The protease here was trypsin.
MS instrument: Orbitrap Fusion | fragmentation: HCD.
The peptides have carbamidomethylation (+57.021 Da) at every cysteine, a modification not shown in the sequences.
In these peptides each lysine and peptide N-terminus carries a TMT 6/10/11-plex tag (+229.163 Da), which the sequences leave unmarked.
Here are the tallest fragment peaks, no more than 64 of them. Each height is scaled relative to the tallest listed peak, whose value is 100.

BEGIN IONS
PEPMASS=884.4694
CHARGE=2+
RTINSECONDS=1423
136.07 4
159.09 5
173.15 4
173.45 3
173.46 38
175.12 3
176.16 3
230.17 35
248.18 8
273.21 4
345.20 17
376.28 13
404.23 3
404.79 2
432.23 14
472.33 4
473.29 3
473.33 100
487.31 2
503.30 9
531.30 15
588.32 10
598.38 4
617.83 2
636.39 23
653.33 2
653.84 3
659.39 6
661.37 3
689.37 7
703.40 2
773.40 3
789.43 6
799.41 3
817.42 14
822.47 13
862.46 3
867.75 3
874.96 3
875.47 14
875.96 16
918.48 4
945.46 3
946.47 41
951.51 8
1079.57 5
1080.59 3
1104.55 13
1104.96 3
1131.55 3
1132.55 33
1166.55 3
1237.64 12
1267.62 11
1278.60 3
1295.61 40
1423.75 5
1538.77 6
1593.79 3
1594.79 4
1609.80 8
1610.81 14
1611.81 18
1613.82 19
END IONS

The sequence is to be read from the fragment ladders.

Precursor m/z 884.4694, charge 2+, neutral mass 1766.924 Da.

Stepping through the y ions from the C-terminus, beginning from water plus a proton (19.018):
y1 376.28: +357.26 = K(+229.16)
y2 473.33: +97.05 = P
y3 636.39: +163.06 = Y
y4 822.47: +186.08 = W
y5 951.51: +129.04 = E
y6 1079.57: +128.06 = Q
y8 1237.64: +158.07 = a gap that may be A + S, or G + T (this step gives no order)
y10 1423.75: +186.11 = a gap that may be S + V (this step gives no order)
Final y -> MH+: 344.18 = D with the terminal +229.16

b series from the N-terminal end, starting value H+ (1.007):
b1 345.20: +344.19 = D with the terminal +229.16
b2 432.23: +87.03 = S
b3 531.30: +99.07 = V
b4 588.32: +57.02 = G
b5 689.37: +101.05 = T
b6 817.42: +128.05 = Q
b7 946.47: +129.05 = E
b8 1132.55: +186.08 = W
b9 1295.61: +163.06 = Y
Taking water and the last b ion from MH+ leaves 454.31 = a gap that may be K(+229.16) + P (this step gives no order)

The matching peptide is DSVGTQEWYPK; 1766.924 Da is its calculated mass.

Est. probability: 99%
Fragment ions:
ion	m/z
y1	376.28
y2	473.33
y3	636.39
y4	822.47
y5	951.51
y6	1079.57
y8	1237.64
y10	1423.75
b1	345.20
b2	432.23
b3	531.30
b4	588.32
b5	689.37
b6	817.42
b7	946.47
b8	1132.55
b9	1295.61
b6-H2O	799.41
a2	404.23
a3	503.30
a5	661.37
a6	789.43
a7	918.48
a8	1104.55
a9	1267.62
precursor-H2O²⁺	875.47
precursor-NH3²⁺	875.96
imm Y	136.07
imm W	159.09
tag ion	230.17